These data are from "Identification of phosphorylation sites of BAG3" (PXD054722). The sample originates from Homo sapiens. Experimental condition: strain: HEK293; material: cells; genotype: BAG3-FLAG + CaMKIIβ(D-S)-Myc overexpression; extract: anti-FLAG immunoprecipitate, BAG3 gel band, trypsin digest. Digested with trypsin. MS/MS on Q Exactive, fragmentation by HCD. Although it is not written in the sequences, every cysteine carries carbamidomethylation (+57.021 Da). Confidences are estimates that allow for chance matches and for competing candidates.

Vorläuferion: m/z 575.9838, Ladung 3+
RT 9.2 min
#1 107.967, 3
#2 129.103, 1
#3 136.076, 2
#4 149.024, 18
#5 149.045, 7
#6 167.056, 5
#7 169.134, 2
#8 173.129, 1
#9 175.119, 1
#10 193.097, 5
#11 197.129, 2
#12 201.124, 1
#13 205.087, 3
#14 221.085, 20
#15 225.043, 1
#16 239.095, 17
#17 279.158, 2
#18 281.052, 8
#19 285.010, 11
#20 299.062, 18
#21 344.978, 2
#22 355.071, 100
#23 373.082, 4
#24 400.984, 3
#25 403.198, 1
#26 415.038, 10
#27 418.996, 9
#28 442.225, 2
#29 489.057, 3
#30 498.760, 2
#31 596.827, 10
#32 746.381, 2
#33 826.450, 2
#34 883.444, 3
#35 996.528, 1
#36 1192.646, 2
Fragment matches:
Y immonium 136.076
y1 175.119
a2 193.097
b4-H2O 403.198
y7^2 442.225
y8^2 498.760
y10^2 596.827
y6 746.381
y14-NH3^2 826.450
y7 883.444
y8 996.528
y10 1192.646
What it could be: {"GYISIPVIHEQNVTR": "highly likely"}
Molecular formula: C77H124N22O23; Mass error: +5.0 ppm; Matched intensity: 11%; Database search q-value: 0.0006; From protein: BAG family molecular chaperone regulator 3 (BAG3, O95817); Observed mass: 1724.930 Da; Order not shown by the fragments: G1-I5, P6-V7, E10-T14